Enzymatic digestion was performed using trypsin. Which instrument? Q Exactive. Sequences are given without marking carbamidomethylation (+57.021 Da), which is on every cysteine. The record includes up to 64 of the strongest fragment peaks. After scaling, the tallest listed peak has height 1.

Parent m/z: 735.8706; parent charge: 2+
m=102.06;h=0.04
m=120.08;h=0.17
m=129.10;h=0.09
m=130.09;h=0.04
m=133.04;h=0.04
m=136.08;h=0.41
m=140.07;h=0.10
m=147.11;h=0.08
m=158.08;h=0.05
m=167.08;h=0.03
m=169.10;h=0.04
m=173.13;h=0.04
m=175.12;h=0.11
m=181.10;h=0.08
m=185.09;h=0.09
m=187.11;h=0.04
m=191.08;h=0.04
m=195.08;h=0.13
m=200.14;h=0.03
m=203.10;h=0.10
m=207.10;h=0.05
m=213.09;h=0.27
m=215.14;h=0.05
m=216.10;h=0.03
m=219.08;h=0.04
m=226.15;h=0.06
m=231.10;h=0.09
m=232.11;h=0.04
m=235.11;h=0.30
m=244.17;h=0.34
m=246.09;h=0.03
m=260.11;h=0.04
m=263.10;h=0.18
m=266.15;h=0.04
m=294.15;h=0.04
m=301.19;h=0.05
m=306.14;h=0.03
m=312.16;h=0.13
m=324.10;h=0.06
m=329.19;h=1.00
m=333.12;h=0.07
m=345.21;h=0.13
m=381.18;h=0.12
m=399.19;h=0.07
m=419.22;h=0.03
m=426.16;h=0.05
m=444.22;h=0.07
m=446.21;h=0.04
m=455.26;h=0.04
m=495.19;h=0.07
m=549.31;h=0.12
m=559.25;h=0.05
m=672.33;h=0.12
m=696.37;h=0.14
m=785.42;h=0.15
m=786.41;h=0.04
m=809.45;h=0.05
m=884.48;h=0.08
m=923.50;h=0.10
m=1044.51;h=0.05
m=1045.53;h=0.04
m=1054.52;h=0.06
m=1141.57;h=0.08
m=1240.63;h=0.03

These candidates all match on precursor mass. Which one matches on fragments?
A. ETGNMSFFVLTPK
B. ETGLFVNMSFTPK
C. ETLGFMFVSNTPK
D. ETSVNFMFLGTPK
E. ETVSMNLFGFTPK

Answer: E

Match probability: 99%
Fragment ions:
244.17 → y_2
213.09 → b_2-H2O
120.08 → F immonium
696.37 → y_6
345.21 → y_3
549.31 → y_5
923.50 → y_8
203.10 → a_2
231.10 → b_2
129.10 → y_1-H2O
1141.57 → y_10
147.11 → y_1
399.19 → b_4-H2O
333.12 → SMN internal
1054.52 → y_9
226.15 → y_2-H2O
809.45 → y_7
102.06 → a_1
130.09 → y_1-NH3
446.21 → SMNL internal
1240.63 → y_11
306.14 → GFT internal
Probably co-isolated: DFYCVILDDPGR (2+), giving y_1 175.12, b_2 263.10, y_3 329.19, b_3 426.16, y_4 444.22, y_5 559.25, y_6 672.33, y_7 785.42, y_8 884.48, y_9 1044.51